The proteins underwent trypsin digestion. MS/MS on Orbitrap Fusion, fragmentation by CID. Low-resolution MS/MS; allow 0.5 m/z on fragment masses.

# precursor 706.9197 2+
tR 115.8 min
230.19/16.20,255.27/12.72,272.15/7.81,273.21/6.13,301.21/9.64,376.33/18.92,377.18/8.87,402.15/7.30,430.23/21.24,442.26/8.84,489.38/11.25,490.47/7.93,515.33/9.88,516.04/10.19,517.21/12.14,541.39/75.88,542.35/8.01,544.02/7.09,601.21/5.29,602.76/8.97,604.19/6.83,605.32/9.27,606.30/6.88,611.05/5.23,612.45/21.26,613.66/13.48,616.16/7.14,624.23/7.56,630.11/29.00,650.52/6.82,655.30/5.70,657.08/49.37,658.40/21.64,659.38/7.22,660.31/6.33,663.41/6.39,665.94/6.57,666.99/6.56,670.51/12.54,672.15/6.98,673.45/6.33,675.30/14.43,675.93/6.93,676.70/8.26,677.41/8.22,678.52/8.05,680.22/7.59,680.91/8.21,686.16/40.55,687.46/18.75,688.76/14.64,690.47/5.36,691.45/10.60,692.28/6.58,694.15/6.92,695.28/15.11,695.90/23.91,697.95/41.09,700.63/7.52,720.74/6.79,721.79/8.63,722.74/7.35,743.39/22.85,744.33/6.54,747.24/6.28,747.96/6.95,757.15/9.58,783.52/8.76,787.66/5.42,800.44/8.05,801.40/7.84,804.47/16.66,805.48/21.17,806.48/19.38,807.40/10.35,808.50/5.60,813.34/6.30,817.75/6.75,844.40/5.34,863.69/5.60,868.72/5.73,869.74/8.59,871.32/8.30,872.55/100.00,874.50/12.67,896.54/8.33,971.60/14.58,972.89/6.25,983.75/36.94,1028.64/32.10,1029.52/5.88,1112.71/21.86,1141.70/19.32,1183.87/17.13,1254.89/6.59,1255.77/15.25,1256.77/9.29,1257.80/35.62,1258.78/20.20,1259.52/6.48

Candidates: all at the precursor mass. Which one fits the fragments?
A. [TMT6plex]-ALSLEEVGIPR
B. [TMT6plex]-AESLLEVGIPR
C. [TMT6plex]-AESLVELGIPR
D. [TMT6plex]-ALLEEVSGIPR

B, i.e. [TMT6plex]-AESLLEVGIPR. Matches (b and y ions) = 11 for A, 17 for B, 13 for C and 8 for D.

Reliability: 0.99
Fragment assignments: [(272.15, "y(2)"), (301.21, "b(1)"), (430.23, "b(2)"), (442.26, "y(4)"), (489.38, "a(3)"), (517.21, "b(3)"), (541.39, "y(5)"), (542.35, "y(5) 13C"), (612.45, "b(4)-H2O"), (670.51, "y(6)"), (697.95, "p-H2O^2+"), (743.39, "b(5)"), (744.33, "b(5) 13C"), (783.52, "y(7)"), (872.55, "b(6)"), (896.54, "y(8)"), (971.60, "b(7)"), (983.75, "y(9)"), (1028.64, "b(8)"), (1029.52, "b(8) 13C"), (1112.71, "y(10)"), (1141.70, "b(9)")]